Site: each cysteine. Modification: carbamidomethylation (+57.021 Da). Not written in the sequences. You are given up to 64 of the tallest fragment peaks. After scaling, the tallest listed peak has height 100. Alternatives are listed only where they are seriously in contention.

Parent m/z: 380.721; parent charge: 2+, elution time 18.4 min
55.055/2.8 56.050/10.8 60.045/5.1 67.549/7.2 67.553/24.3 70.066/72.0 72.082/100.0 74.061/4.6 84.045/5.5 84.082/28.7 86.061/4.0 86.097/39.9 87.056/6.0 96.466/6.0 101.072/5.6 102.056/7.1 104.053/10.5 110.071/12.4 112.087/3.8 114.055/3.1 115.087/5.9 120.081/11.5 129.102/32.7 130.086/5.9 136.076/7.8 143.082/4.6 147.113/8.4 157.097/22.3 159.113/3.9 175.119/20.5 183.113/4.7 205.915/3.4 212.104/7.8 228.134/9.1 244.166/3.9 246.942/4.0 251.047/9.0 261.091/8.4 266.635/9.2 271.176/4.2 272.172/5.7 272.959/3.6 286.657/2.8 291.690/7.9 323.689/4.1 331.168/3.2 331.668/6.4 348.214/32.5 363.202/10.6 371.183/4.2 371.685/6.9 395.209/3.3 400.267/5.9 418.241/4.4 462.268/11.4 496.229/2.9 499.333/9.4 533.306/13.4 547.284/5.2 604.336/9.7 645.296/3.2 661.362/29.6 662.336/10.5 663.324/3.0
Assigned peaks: 175.119 is y1 | 363.202 is y3 | 462.268 is y4 | 533.306 is y5 | 604.336 is y6 | 661.362 is y7 | 157.097 is b2 | 228.134 is b3 | 129.102 is a2 | 60.045 is immonium S | 72.082 is immonium V | 74.061 is immonium T | 112.087 is immonium R-NH3
Putative IDs:
  VGAAVSTR, 0.99
Modifications: none | Formula: C31H57N11O11 | Bond coverage: 6 of 7 | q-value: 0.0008 | Protein: Inosine-5'-monophosphate dehydrogenase (WBGene00095074, A0A2A6CAQ1) | Taxon: Pristionchus pacificus | Precursor neutral mass: 759.427 Da | Order not fixed by the main ion series: S6-T7

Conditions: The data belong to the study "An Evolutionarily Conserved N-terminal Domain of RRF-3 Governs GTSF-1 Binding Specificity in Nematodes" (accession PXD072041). The study's record names Caenorhabditis briggsae and Pristionchus pacificus. Conditions of this sample: material: whole animals (gravid adults); genotype: wild type; treatment: IgG control (rabbit IgG); time: adult; extract: immunoprecipitation. Digestion of the proteins employed trypsin. MS instrument: Q Exactive Plus | fragmentation: HCD.